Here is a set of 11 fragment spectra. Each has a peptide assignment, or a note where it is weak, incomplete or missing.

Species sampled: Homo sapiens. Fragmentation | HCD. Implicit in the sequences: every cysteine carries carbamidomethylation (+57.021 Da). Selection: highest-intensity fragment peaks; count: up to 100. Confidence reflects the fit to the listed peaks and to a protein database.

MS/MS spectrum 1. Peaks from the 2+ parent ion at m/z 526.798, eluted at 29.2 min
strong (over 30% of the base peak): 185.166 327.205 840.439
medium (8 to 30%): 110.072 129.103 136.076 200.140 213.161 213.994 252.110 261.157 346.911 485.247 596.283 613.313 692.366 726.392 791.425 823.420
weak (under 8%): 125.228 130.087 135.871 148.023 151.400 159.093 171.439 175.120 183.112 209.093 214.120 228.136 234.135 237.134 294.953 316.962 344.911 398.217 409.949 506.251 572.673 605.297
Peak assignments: 261.157 (y2 +NK), 398.217 (y3 +H), 485.247 (y4 +S), 613.313 (y5 +Q), 726.392 (y6 +L), 840.439 (y7 +N), 213.161 (b2 +LV), 327.205 (b3 +N), 129.103 (y1-H2O), 130.087 (y1-NH3), 596.283 (y5-NH3), 185.166 (a2), 200.140 (int NL-CO), 214.120 (int VN), 228.136 (int NL), 252.110 (int HN), 110.072 (immonium H)
Proposed peptide: LVNLQSHNK (prob. 99%)

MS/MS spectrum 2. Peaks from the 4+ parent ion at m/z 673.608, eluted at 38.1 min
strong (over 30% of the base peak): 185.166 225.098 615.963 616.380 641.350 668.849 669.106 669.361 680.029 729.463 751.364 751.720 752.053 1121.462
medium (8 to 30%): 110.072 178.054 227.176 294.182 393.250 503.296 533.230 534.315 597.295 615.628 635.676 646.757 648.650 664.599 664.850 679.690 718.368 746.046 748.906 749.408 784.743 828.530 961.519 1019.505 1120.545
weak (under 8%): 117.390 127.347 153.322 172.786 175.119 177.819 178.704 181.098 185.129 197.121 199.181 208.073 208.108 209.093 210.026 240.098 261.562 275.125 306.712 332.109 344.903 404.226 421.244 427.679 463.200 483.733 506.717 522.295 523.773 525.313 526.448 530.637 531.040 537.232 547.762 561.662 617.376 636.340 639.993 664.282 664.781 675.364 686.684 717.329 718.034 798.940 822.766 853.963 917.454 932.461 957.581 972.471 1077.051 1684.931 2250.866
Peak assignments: 175.119 (y1 +R), 404.226 (y3 +QT), 503.296 (y4 +V), 616.380 (y5 +L), 729.463 (y6 +I), 828.530 (y7 +V), 957.581 (y8 +E), 748.906 (y12^2), 961.519 (y16^2), 641.350 (y16^3), 679.690 (y17^3 +D), 718.034 (y18^3 +D), 751.720 (y19^3 +T), 784.743 (y20^3 +V), 534.315 (y9-H2O^2), 853.963 (y14-NH3^2), 208.108 (b2-H2O), 209.093 (b2-NH3), 421.244 (b4-NH3), 522.295 (b5-NH3), 636.340 (b6-H2O), 751.364 (b7-H2O), 972.471 (b17-H2O^2), 668.849 (parent-H2O^4), 669.106 (parent-NH3^4), 332.109 (int TDD), 110.072 (immonium H), 669.361 (parent-NH3^4 M+1), 680.029 (y17^3 M+1), 718.368 (y18^3 M+1), 749.408 (y12^2 M+1), 752.053 (y19^3 M+1)
Proposed peptide: QPLVTDDPTQVHHHQEVILVQTR picked at isotope +1 (prob. 80%); or QPLVTDDPTQVHHHQ[Deamidated]EVILVQTR (prob. 5%)

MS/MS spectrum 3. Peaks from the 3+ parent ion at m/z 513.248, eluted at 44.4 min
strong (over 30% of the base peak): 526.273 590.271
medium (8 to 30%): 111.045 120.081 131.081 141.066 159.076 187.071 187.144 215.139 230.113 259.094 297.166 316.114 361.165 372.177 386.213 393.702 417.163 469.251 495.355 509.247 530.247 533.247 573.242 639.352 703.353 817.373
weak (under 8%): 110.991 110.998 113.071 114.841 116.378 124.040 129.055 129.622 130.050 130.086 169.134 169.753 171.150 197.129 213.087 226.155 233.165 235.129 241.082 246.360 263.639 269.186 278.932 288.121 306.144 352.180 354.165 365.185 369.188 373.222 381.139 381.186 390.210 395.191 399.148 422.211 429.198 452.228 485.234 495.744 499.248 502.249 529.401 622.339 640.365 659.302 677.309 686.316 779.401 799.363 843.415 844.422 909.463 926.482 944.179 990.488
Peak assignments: 230.113 (y2 +PN), 386.213 (y3 +R), 533.247 (y4 +M[Oxidation]), 590.271 (y5 +G), 703.353 (y6 +I), 352.180 (y6^2), 159.076 (b2 +TG), 288.121 (b3 +E), 417.163 (b4 +E), 530.247 (b5 +I), 677.309 (b6 +F), 213.087 (y2-NH3), 369.188 (y3-NH3), 469.251 (y4-CH4SO), 526.273 (y5-CH4SO), 573.242 (y5-NH3), 639.352 (y6-CH4SO), 393.702 (y7-H2O^2), 843.415 (y8-H2O), 422.211 (y8-H2O^2), 990.488 (y9-H2O), 495.744 (y9-H2O^2), 141.066 (b2-H2O), 399.148 (b4-H2O), 659.302 (b6-H2O), 817.373 (b8-H2O), 131.081 (a2), 502.249 (a5), 187.071 (int GE), 187.144 (int TI-CO), 197.129 (int TI-H2O), 215.139 (int TI), 241.082 (int EE-H2O), 259.094 (int EE), 306.144 (int FGT), 316.114 (int GEE), 354.165 (int EEI-H2O), 361.165 (int GM[Oxidation]R), 372.177 (int EEI), 429.198 (int GEEI), 120.081 (immonium F)
Proposed peptide: TGEEIFGTIGM[Oxidation]RPN (prob. 99%)

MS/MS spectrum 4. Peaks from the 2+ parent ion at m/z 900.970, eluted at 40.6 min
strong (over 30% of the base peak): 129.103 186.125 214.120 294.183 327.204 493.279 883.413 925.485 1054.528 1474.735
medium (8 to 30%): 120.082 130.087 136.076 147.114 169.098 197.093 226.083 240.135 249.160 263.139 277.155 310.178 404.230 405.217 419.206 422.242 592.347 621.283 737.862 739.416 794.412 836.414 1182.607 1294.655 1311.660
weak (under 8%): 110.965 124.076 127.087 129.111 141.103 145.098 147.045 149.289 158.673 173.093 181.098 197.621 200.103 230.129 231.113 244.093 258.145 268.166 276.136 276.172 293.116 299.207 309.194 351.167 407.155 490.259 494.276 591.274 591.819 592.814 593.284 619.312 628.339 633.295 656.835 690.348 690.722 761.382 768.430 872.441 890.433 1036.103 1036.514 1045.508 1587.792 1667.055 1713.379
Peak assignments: 147.114 (y1 +K), 294.183 (y2 +F), 422.242 (y3 +Q), 493.279 (y4 +A), 592.347 (y5 +V), 739.416 (y6 +F), 925.485 (y8 +GE), 1054.528 (y9 +E), 1182.607 (y10 +K), 591.819 (y10^2), 1311.660 (y11 +E), 1474.735 (y12 +Y), 737.862 (y12^2), 794.412 (y13^2 +L), 214.120 (b2 +NV), 327.204 (b3 +L), 619.312 (b5 +YE), 690.348 (b12^2), 129.103 (y1-H2O), 130.087 (y1-NH3), 276.172 (y2-H2O), 277.155 (y2-NH3), 404.230 (y3-H2O), 405.217 (y3-NH3), 1036.514 (y9-H2O), 197.093 (b2-NH3), 309.194 (b3-H2O), 310.178 (b3-NH3), 186.125 (a2), 299.207 (a3), 200.103 (int AQ), 240.135 (int EK-H2O), 258.145 (int EK), 276.136 (int QF), 293.116 (int YE), 120.082 (immonium F), 136.076 (immonium Y)
Proposed peptide: NVLYEKEGEFVAQFK (prob. 99%)

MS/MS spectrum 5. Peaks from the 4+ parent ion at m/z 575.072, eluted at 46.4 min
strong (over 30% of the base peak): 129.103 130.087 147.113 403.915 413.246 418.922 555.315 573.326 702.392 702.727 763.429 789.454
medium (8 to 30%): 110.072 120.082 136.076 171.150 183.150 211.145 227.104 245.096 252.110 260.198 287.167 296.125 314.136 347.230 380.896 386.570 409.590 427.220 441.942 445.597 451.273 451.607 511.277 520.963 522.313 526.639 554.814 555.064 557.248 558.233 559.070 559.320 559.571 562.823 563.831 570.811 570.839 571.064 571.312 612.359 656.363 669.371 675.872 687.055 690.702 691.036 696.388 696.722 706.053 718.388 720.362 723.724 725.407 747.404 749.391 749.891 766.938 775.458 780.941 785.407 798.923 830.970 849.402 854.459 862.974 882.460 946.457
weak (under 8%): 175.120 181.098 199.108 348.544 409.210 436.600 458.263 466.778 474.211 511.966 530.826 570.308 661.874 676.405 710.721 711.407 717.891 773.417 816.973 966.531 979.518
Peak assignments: 147.113 (y1 +K), 260.198 (y2 +L), 347.230 (y3 +S), 573.326 (y5 +PE), 287.167 (y5^2), 720.362 (y6 +M[Oxidation]), 849.402 (y7 +E), 946.457 (y8 +P), 690.702 (y17^3), 723.724 (y18^3 +V), 530.826 (b8^2), 386.570 (b9^3 +P), 418.922 (b10^3 +P), 676.405 (b11^2 +P), 451.273 (b11^3), 789.454 (b13^2 +PE), 526.639 (b13^3), 862.974 (b14^2 +M[Oxidation]), 129.103 (y1-H2O), 130.087 (y1-NH3), 458.263 (y4-H2O), 555.315 (y5-H2O), 656.363 (y6-CH4SO), 785.407 (y7-CH4SO), 882.460 (y8-CH4SO), 979.518 (y9-CH4SO), 211.145 (b2-NH3), 522.313 (b8-NH3^2), 570.839 (b9-NH3^2), 780.941 (b13-NH3^2), 854.459 (b14-NH3^2), 559.070 (parent-CH4SO^4), 570.811 (parent-NH3^4), 296.125 (int PES-H2O), 314.136 (int PES), 427.220 (int PESL), 120.082 (immonium F), 136.076 (immonium Y), 451.607 (b11^3 M+1), 559.320 (parent-CH4SO^4 M+1), 559.571 (parent-CH4SO^4 M+2), 571.064 (parent-NH3^4 M+1), 571.312 (parent-NH3^4 M+2), 691.036 (y17^3 M+1)
Proposed peptide: KVYFRLPRPPPPEM[Oxidation]PESLK (prob. 99%)

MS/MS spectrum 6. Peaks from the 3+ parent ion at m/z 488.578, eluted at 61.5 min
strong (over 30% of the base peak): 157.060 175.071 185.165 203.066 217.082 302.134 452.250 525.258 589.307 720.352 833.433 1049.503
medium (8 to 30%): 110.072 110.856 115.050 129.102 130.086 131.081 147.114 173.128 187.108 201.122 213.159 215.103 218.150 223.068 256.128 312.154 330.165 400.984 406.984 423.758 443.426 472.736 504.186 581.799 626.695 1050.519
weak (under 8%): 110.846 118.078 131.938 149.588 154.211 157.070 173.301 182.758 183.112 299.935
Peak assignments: 147.114 (y1 +K), 218.150 (y2 +A), 183.112 (y3^2 +F), 452.250 (y4 +S), 589.307 (y5 +H), 720.352 (y6 +M), 833.433 (y7 +I), 1049.503 (y9 +SE), 525.258 (y9^2), 581.799 (y10^2 +L), 203.066 (b2 +SD), 302.134 (b3 +V), 129.102 (y1-H2O), 130.086 (y1-NH3), 201.122 (y2-NH3), 472.736 (y8-H2O^2), 175.071 (a2), 185.165 (int VL-CO), 187.108 (int DV-CO), 213.159 (int VL), 215.103 (int DV), 217.082 (int SE), 312.154 (int LSE-H2O), 330.165 (int LSE), 110.072 (immonium H)
Proposed peptide: SDVLSEIMHSFAK (prob. 99%)

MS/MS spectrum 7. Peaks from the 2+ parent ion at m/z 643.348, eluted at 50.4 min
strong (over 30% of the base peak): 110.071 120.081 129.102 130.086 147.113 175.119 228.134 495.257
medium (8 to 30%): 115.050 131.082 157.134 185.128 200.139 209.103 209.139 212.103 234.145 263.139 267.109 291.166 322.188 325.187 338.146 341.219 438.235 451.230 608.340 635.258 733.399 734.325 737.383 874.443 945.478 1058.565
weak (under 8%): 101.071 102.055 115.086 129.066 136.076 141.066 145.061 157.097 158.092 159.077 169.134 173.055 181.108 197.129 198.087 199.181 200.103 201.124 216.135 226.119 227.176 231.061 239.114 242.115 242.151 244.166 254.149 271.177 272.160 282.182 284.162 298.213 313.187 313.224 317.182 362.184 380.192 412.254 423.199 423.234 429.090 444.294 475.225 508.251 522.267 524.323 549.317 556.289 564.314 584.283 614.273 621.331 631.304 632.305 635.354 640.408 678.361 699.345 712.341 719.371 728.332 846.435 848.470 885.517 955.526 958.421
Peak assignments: 147.113 (y1 +K), 234.145 (y2 +S), 291.166 (y3 +G), 438.235 (y4 +F), 495.257 (y5 +G), 608.340 (y6 +I), 737.383 (y7 +E), 874.443 (y8 +H), 945.478 (y9 +A), 1058.565 (y10 +L), 115.050 (b1 +[Carbamyl]-A), 228.134 (b2 +L), 341.219 (b3 +L), 412.254 (b4 +A), 549.317 (b5 +H), 678.361 (b6 +E), 848.470 (b8 +IG), 129.102 (y1-H2O), 130.086 (y1-NH3), 216.135 (y2-H2O), 719.371 (y7-H2O), 200.139 (a2), 313.224 (a3), 145.061 (int GS), 157.134 (int LA-CO), 181.108 (int AH-CO), 185.128 (int LA), 199.181 (int LL-CO), 209.103 (int AH), 227.176 (int LL), 239.114 (int HE-CO), 267.109 (int HE), 298.213 (int LLA), 322.188 (int LAH), 338.146 (int AHE), 362.184 (int HEI-H2O), 380.192 (int HEI), 451.230 (int LAHE), 102.055 (immonium E), 110.071 (immonium H), 120.081 (immonium F)
Proposed peptide: [Carbamyl]-ALLAHEIGFGSK (prob. 99%)

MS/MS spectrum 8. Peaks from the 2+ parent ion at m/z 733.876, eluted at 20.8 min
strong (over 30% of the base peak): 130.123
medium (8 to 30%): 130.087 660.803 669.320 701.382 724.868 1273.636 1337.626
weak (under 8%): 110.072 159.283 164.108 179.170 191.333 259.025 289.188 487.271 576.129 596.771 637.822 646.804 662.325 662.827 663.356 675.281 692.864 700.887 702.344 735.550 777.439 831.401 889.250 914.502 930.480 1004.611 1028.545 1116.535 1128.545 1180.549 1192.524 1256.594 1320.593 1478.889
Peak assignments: 596.771 (b9^2), 130.087 (y1-NH3), 724.868 (parent-H2O^2)
Proposed peptide: ERYERAMQQKK (prob. 60%)

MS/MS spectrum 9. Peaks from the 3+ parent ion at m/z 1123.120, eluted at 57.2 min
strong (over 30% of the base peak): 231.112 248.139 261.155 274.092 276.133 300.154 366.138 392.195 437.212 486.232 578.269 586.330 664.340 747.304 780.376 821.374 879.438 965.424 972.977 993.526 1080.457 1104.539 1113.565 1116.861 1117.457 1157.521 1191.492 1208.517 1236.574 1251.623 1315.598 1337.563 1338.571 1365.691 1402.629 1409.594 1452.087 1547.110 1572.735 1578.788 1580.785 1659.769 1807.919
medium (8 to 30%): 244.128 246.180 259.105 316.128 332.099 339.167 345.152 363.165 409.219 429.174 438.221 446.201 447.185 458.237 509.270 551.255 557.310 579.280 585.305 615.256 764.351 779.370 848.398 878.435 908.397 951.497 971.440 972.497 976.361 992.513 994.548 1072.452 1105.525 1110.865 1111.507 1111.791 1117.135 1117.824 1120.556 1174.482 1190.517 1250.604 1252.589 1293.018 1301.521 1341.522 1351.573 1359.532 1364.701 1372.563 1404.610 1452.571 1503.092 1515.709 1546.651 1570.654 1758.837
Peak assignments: 261.155 (y2 +NK), 392.195 (y3 +M), 578.269 (y4 +W), 764.351 (y5 +W), 821.374 (y6 +G), 908.397 (y7 +S), 965.424 (y8 +G), 1080.457 (y9 +D), 1208.517 (y10 +Q), 1337.563 (y11 +E), 1072.452 (y18^2), 1301.521 (y22^2), 1452.087 (y24^2 +WD), 276.133 (b2 +QF), 363.165 (b3 +S), 1351.573 (b11), 244.128 (y2-NH3), 1190.517 (y10-H2O), 1191.492 (y10-NH3), 259.105 (b2-NH3), 345.152 (b3-H2O), 446.201 (b4-H2O), 447.185 (b4-NH3), 747.304 (b6-H2O), 976.361 (b8-H2O), 1293.018 (b23-H2O^2), 248.139 (a2), 332.099 (int GNC), 1338.571 (y11 M+1)
Proposed peptide: QFSTWDNDNDKFEGNCAEQDGSGWWMNK picked at isotope +1 (prob. 60%); or QFSTWDNDN[Deamidated]DKFEGNCAEQDGSGWWMNK (prob. 15%); or QFSTWDN[Deamidated]DNDKFEGNCAEQDGSGWWMNK (prob. 10%)

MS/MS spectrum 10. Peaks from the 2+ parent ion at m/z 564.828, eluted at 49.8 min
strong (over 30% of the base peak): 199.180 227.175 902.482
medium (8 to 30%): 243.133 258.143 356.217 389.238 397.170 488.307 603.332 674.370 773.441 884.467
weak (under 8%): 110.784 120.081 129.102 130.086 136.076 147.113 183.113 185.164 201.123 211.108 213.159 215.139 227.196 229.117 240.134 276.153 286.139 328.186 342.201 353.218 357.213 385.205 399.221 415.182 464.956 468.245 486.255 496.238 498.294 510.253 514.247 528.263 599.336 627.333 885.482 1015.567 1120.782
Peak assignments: 147.113 (y1 +K), 276.153 (y2 +E), 389.238 (y3 +L), 488.307 (y4 +V), 603.332 (y5 +D), 674.370 (y6 +A), 773.441 (y7 +V), 902.482 (y8 +E), 1015.567 (y9 +L), 227.175 (b2 +LL), 356.217 (b3 +E), 129.102 (y1-H2O), 130.086 (y1-NH3), 258.143 (y2-H2O), 884.467 (y8-H2O), 199.180 (a2), 185.164 (int VL-CO), 201.123 (int EV-CO), 211.108 (int EV-H2O), 213.159 (int VL), 215.139 (int LE-CO), 229.117 (int EV), 243.133 (int LE), 286.139 (int VAD), 328.186 (int DVL), 342.201 (int LEV), 385.205 (int VADV), 399.221 (int ADVL), 415.182 (int EVAD)
Proposed peptide: LLEVADVLEK (prob. 99%)

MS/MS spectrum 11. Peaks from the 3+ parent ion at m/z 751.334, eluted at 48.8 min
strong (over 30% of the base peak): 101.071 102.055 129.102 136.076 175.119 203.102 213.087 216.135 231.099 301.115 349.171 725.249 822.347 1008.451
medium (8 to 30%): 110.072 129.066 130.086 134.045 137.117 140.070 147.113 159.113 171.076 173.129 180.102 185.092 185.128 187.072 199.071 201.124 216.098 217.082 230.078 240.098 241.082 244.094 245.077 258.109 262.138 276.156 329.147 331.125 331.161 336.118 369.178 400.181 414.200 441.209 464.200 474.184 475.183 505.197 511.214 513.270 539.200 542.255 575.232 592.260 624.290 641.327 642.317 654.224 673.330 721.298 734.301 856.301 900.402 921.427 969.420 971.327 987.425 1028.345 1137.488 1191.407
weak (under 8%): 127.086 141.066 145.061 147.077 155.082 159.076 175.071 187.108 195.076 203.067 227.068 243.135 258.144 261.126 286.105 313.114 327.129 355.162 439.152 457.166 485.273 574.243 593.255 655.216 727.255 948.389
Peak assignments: 134.045 (y1 +D), 262.138 (y2 +K), 349.171 (y3 +S), 464.200 (y4 +D), 592.260 (y5 +Q), 721.298 (y6 +E), 822.347 (y7 +T), 921.427 (y8 +V), 1008.451 (y9 +S), 1137.488 (y10 +E), 734.301 (y13^2 +N[Deamidated]SQ), 329.147 (b3 +VDN), 400.181 (b4 +A), 513.270 (b5 +L), 641.327 (b6 +Q), 900.402 (b9 +SGN[Deamidated]), 987.425 (b10 +S), 331.161 (y3-H2O), 574.243 (y5-H2O), 575.232 (y5-NH3), 624.290 (b6-NH3), 969.420 (b10-H2O), 187.108 (a2), 485.273 (a5), 301.115 (int DNA), 313.114 (int N[Deamidated]SQ-H2O), 331.125 (int N[Deamidated]SQ), 414.200 (int DNAL), 474.184 (int TEQD), 101.071 (immonium Q), 102.055 (immonium E)
Proposed peptide: VDNALQSGN[Deamidated]SQESVTEQDSKD (prob. 80%); or VDNALQ[Deamidated]SGNSQESVTEQDSKD (prob. 15%)
Too few site-determining ions to place the modification firmly.